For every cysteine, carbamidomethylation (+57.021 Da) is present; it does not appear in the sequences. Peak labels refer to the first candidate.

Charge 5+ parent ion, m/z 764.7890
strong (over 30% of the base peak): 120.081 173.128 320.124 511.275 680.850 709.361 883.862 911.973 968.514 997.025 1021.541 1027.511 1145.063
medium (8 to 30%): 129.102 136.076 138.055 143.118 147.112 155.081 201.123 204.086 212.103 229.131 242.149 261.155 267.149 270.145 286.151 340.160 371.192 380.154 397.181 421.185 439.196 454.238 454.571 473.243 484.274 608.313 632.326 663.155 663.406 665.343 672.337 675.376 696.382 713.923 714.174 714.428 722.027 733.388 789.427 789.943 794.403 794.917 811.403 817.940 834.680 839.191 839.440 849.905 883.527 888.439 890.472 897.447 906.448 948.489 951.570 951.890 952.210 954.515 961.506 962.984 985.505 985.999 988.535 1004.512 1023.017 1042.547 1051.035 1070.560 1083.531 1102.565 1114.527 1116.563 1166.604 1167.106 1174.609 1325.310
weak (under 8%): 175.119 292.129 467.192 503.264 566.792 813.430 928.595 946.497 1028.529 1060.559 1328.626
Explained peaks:
y1+: 147.112
y2+: 261.155
y6+: 696.382
y7+: 811.403
y9+: 1021.541
y9++: 511.275
y12++: 632.326
y13++: 680.850
y13+++: 454.238
y14++: 709.361
y14+++: 473.243
y18++: 888.439
b3+: 320.124
b4+: 467.192
b20++: 1051.035
b22++: 1145.063
y1-H2O+: 129.102
y5-NH3+: 608.313
y9-NH3+: 1004.512
y10-NH3++: 566.792
y13-NH3++: 672.337
a3+: 292.129
a4+: 439.196
internal GPG: 212.103
internal PGGQ: 340.160
immonium F: 120.081
y13+++ M+1: 454.571
Sequence: GDFFPPERPQQLPHGLGGIGMGLGPGGQPIDANHLNK picked at isotope +1
Assignment confidence: strong, 90%
Modified residues: none | Molecular formula: C170H260N50O49S | Calculated mass: 3817.9111 Da | Matched intensity: 38% | Cleavages seen: 13 of 36 | Protein's organism: Homo sapiens

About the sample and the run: Organism of origin: Homo sapiens. Protease used: trypsin. Tandem mass spectra were obtained by HCD.